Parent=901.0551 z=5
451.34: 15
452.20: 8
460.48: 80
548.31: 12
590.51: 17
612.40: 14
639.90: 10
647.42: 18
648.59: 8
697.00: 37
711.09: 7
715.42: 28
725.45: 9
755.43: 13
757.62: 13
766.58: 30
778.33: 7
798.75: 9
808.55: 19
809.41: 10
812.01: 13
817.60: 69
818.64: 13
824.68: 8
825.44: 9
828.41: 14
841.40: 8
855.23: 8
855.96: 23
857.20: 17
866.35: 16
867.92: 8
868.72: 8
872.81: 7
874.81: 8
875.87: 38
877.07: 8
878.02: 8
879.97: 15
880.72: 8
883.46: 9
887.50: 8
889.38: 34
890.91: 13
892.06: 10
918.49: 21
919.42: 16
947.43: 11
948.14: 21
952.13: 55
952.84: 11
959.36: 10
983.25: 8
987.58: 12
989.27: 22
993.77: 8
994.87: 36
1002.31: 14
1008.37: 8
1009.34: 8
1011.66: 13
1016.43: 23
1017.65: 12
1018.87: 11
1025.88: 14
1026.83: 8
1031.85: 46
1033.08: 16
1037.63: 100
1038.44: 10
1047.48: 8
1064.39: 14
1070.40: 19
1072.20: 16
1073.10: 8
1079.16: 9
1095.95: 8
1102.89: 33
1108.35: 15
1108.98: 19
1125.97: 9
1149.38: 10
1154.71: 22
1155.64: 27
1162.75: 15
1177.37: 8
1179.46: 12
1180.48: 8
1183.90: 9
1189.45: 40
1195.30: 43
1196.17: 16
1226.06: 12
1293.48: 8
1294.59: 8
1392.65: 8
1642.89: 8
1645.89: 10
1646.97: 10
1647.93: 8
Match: [+304.2071]-GDDYFNYNVQQTSTNPPLPEPGYFTK[+304.2071]PPIAAHASR, 0.99
Modified residues: a TMTpro tag on the N-terminus and a TMTpro tag on K26 | Formula: C192[13C]14H304N48[15N]4O61 | Monoisotopic mass: 4500.2636 Da | Backbone bonds with an ion: 14 of 34 | Stretches of unproven order: G1-Y4, F5-N6, T12-S13, T14-N15, P17-L18, P19-K26, A30-R35
Assigned peaks: 1037.63 is y26+++; 460.48 is y9++; 817.60 is y20+++; 952.13 is y24+++; 697.00 is b9++; 994.87 is y25+++; 889.38 is y22+++; 1016.43 is b6; 1070.40 is y27+++; 1072.20 is y17++; 612.40 is y6; 755.43 is b4; 1226.06 is y20++; 1179.46 is b7; 725.45 is y7; 1293.48 is b8; 1180.48 is b7 isotope; 1294.59 is b8 isotope; 1177.37 is y19++; 1392.65 is b9

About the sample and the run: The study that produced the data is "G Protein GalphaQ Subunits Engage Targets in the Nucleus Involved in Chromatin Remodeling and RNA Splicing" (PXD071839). Species of origin: Homo sapiens. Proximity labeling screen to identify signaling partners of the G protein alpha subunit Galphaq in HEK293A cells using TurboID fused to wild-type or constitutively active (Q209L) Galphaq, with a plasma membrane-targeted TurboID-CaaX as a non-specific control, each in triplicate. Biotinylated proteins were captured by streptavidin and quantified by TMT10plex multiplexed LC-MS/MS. The sample: strain: HEK293A; material: cells; extract: streptavidin pulldown of biotinylated proteins; multiplexed conditions: Galphaq(Q209L)-TurboID, Galphaq(wild type)-TurboID, TurboID-CaaX control. The peptides come from proteins digested with trypsin. Mass spectrometer Orbitrap Fusion, fragmentation CID. Expect fragment mass errors of up to 0.5 m/z.